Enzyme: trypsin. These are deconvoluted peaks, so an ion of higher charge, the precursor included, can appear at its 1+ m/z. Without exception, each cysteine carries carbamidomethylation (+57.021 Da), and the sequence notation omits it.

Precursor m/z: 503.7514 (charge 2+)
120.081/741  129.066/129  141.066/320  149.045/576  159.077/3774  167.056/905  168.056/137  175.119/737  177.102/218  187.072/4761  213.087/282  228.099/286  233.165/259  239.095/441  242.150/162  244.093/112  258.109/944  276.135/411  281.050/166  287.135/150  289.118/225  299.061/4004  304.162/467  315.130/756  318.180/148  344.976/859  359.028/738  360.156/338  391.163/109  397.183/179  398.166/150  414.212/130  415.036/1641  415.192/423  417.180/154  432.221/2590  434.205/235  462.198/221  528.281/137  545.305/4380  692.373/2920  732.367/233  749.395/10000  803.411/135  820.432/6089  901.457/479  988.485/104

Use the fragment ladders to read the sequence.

Precursor neutral mass is 1005.488 Da (m/z 503.7514, charge state 2+).

y ions read from the C-terminal end; the starting point is water plus a proton (19.018):
y1 175.119: +156.101 = R
y2 304.162: +129.043 = E
y3 432.221: +128.059 = Q
y4 545.305: +113.084 = L/I
y5 692.373: +147.068 = F
y6 749.395: +57.022 = G
y7 820.432: +71.037 = A
MH+ - last y ion: 186.06 = a mass that would fit W, or A + D, or E + G

From the N-terminus, the b series, with one proton (1.007) as its origin:
b 187.072: +186.065 = a mass that would fit W, or A + D, or E + G
b 258.109: +71.037 = A
b 315.130: +57.021 = G
b 462.198: +147.068 = F

What the steps support is (186.065 Da)AGFLQER; they leave the rest open. Mass does not tell L from I, so L stands for either.

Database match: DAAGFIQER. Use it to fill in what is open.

186.065 Da is DA, whose residues add up to 186.064.
Total: 1005.488 Da calculated, 1005.488 Da from the precursor.

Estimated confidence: 0.99
Interpreted peaks: {"749.395": "y6", "820.432": "y7", "187.072": "b2", "545.305": "y4", "159.077": "a2", "692.373": "y5", "432.221": "y3", "258.109": "b3", "315.130": "b4", "120.081": "F immonium", "175.119": "y1", "304.162": "y2", "415.192": "y3-NH3", "276.135": "int AGF", "434.205": "a5", "732.367": "y6-NH3", "462.198": "b5", "242.150": "int IQ", "287.135": "y2-NH3", "318.180": "int GFI", "528.281": "y4-NH3", "803.411": "y7-NH3", "414.212": "y3-H2O", "129.066": "int AG"}